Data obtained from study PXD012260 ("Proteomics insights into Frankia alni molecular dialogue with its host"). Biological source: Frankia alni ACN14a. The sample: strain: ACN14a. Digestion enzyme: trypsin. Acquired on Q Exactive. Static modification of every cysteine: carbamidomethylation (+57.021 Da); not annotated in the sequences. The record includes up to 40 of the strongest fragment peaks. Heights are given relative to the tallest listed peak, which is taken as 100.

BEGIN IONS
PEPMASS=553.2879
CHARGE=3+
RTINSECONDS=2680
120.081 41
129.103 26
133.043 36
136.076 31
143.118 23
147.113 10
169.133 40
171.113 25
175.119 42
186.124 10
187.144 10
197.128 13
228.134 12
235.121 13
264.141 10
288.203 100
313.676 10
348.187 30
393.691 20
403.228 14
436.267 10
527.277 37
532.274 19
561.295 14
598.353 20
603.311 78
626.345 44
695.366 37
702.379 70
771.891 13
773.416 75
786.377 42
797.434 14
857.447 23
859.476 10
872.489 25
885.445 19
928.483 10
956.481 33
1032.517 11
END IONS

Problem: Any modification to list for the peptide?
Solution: No.

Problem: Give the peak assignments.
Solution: y1 +R = 175.12, y2 +L = 288.20, y3 +D = 403.23, y4 +E = 532.27, y5 +A = 603.31, y6 +V = 702.38, y7 +A = 773.42, y8 +V = 872.49, y9 +C = 1032.52, b4 = 527.28, b4++ = 264.14, b5 +V = 626.35, b5++ = 313.68, b6 +C = 786.38, b6++ = 393.69, b7 +V = 885.45, b8 +A = 956.48, a5 = 598.35, a7 = 857.45, a8 = 928.48, int(VA-CO) = 143.12, int(VA) = 171.11, Imm-C(cam) = 133.04

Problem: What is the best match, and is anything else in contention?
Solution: RLPCVCVAVAEDLR (almost certain, 99%)

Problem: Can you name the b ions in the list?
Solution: b4, b5, b6, b7 and b8.

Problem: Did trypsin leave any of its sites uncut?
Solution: Yes, 1: after R1.

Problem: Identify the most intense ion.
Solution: The ion observed at m/z 288.203 is y2. It represents the last 2 residues (LR), charge 1+.

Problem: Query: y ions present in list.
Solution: y1, y2, y3, y4, y5, y6, y7, y8 and y9.